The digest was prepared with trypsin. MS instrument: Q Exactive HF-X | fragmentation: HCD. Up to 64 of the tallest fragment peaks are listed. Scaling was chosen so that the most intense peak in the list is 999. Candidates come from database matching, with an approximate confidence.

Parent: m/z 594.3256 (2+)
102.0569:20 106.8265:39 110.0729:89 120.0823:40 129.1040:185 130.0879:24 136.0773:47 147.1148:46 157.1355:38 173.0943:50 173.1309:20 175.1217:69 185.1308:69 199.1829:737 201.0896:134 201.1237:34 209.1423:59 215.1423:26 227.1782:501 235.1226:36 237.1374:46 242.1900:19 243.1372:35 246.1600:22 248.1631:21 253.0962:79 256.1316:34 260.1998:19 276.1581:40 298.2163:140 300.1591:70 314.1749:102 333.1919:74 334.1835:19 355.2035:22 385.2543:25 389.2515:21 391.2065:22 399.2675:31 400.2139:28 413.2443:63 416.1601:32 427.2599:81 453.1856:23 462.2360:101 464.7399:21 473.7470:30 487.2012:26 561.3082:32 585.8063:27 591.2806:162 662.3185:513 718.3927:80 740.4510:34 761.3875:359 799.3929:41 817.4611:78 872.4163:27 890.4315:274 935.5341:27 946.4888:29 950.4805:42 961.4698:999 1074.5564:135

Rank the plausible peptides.
ILAEVAEESAR (0.99)

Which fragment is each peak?
immonium E at 102.06, LA-CO internal at 157.14, AE-CO internal at 173.09, y1 at 175.12, LA internal at 185.13, a2 at 199.18, AE internal at 201.09, b2 at 227.18, y2 at 246.16, b3 at 298.22, AEV internal at 300.16, LAE internal at 314.17, y3 at 333.19, a4 at 399.27, LAEV internal at 413.24, b4 at 427.26, y4 at 462.24, parent-NH3²⁺ at 585.81, y5 at 591.28, y6 at 662.32, y7 at 761.39, y8-H2O at 872.42, y8 at 890.43, y9 at 961.47, y10 at 1074.56